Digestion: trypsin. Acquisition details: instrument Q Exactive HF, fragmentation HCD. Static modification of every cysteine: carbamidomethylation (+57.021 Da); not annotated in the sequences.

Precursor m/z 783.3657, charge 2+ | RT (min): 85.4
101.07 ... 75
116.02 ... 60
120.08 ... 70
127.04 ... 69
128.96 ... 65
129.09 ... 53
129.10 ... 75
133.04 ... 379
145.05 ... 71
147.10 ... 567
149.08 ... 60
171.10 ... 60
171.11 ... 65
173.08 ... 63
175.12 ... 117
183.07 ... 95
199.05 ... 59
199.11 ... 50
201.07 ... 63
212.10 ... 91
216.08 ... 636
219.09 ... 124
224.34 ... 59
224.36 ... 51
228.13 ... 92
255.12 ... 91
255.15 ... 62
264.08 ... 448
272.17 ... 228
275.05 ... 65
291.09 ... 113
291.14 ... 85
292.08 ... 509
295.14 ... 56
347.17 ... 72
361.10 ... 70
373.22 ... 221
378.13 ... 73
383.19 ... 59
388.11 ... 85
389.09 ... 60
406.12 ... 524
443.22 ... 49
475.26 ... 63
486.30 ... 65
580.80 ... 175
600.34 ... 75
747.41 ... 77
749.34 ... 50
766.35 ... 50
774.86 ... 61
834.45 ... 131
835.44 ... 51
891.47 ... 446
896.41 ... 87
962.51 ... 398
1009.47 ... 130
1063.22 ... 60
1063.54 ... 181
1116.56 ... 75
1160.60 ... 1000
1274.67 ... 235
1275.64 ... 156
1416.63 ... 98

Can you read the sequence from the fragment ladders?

With m/z 783.3657 and charge 2+, the precursor has a neutral mass of 1564.717 Da.

y ions read from the C-terminal end; the starting point is water plus a proton (19.018):
y1 175.12: +156.10 = R
y2 272.17: +97.05 = P
y3 373.22: +101.05 = T
y4 486.30: +113.08 = L/I
y5 600.34: +114.04 = N
y6 747.41: +147.07 = F
y7 834.45: +87.04 = S
y8 891.47: +57.02 = G
y9 962.51: +71.04 = A
y10 1063.54: +101.03 = T
y11 1160.60: +97.06 = P
Last y ion to MH+: 405.12 = an unresolved gap

The b series goes from the N-terminus, and its starting value is a proton (1.007):
b2 292.08: +291.07 = a gap, perhaps C(+57.02) + M
b3 406.12: +114.04 = N

Sequence with mass gaps: {291.07}NPTAGSFNLTPR. Mass does not tell L from I, so L stands for either.

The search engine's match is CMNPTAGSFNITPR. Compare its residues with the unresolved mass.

291.07 = C[Carbamidomethyl]M (calculated 291.071)
Peptide mass: 1564.713 Da (calculated).

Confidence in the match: 0.99
Labelled peaks: 120.08 = imm. F | 133.04 = a(1) | 171.11 = internal PT-CO | 175.12 = y(1) | 199.11 = internal PT | 212.10 = internal NP | 228.13 = internal NI | 255.15 = y(2)-NH3 | 264.08 = a(2) | 272.17 = y(2) | 292.08 = b(2) | 373.22 = y(3) | 378.13 = a(3) | 388.11 = b(3)-H2O | 389.09 = b(3)-NH3 | 406.12 = b(3) | 486.30 = y(4) | 580.80 = y(11)++ | 600.34 = y(5) | 747.41 = y(6) | 834.45 = y(7) | 891.47 = y(8) | 962.51 = y(9) | 1063.54 = y(10) | 1160.60 = y(11)